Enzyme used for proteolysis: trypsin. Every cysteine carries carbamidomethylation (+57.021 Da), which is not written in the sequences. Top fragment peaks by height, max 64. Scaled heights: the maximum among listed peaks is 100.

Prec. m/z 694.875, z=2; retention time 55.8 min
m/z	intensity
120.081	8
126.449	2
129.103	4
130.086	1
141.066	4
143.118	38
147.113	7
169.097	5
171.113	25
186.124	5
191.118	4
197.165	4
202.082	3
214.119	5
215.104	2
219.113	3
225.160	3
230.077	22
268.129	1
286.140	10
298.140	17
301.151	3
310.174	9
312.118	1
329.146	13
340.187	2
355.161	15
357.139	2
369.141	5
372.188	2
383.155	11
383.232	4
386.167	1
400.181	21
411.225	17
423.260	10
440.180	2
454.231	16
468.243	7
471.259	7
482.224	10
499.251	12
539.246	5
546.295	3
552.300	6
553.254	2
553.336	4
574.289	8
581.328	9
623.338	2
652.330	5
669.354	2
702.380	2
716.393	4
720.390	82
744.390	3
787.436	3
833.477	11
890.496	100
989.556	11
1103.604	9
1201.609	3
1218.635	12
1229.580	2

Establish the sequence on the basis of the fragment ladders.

The precursor appears at m/z 694.875 with charge 2+; its neutral mass is 1387.735 Da.

y ladder from the C-terminus, baseline water + proton = 19.018:
y1 147.113: +128.095 = K
y2 310.174: +163.061 = Y
y3 423.260: +113.086 = L/I
y4 552.300: +129.040 = E
y5 623.338: +71.038 = A
y6 720.390: +97.052 = P
y7 833.477: +113.087 = L/I
y8 890.496: +57.019 = G
y9 989.556: +99.060 = V
y10 1103.604: +114.048 = N
y11 1218.635: +115.031 = D
MH+ minus the last y ion: 170.11 = a gap that could be A + V, or G + L/I

Take a proton (1.007) as the start and read the b series from the N-terminus:
b2 171.113: +170.106 = a gap that could be A + V, or G + L/I
b3 286.140: +115.027 = D
b4 400.181: +114.041 = N
b5 499.251: +99.070 = V
b7 669.354: +170.103 = a gap that could be A + V, or G + L/I

From these steps alone: (170.106 Da)DNVGLPAELYK. L = Leu or Ile.

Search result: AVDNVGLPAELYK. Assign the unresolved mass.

170.106 Da is AV, whose residues add up to 170.106.
The whole peptide comes to 1387.735 Da, against 1387.735 measured.

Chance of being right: 99%
Identified fragments:
129.10  y1-18
130.09  y1-17
143.12  a2
147.11  y1
169.10  int(PA)
171.11  b2
186.12  int(NV-28)
202.08  int(DN-28)
214.12  int(NV)
215.10  int(VD)
230.08  int(DN)
268.13  b3-18
286.14  b3
298.14  int(PAE)
310.17  y2
329.15  int(VDN)
372.19  a4
383.16  b4-17
386.17  int(DNVG)
400.18  b4
411.23  int(LPAE)
423.26  y3
482.22  b5-17
499.25  b5
539.25  b6-17
552.30  y4
574.29  int(PAELY)
623.34  y5
652.33  b7-17
669.35  b7
702.38  y6-18
720.39  y6
833.48  y7
890.50  y8
989.56  y9
1103.60  y10
1201.61  y11-17
1218.64  y11